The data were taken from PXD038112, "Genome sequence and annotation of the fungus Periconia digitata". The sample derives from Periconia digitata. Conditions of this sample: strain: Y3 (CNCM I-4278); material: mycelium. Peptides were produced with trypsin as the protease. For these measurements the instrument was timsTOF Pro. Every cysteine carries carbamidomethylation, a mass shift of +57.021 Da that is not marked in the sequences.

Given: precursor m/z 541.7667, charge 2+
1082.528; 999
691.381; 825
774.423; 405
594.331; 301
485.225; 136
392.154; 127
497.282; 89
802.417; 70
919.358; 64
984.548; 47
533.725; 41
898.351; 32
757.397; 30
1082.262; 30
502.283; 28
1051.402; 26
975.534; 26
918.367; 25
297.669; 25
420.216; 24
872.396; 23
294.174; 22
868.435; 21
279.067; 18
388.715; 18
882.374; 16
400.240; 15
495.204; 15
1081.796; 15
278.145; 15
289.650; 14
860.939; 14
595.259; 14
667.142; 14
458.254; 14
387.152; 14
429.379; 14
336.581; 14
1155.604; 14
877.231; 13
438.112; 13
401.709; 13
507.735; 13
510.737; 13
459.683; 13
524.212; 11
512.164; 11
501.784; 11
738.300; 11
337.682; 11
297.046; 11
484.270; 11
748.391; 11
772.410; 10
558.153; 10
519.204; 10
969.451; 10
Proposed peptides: {"LPT[Phospho]PPPQPR": 0.98}
Mods: phosphorylation on T3
Calculated monoisotopic mass: 1081.5321 Da
Mass error: -12.3 ppm
Cleavages seen: 5 of 8
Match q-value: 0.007
Measured neutral mass: 1081.519 Da
Ion assignments:
| m/z | ion |
|---|---|
| 497.282 | y4 |
| 594.331 | y5 |
| 297.669 | y5^2 |
| 691.381 | y6 |
| 872.396 | y7 |
| 969.451 | y8 |
| 485.225 | y8^2 |
| 392.154 | b3 |
| 337.682 | y6-17^2 |
| 774.423 | y7-98 |
| 294.174 | b3-98 |
| 1082.528 | precursor |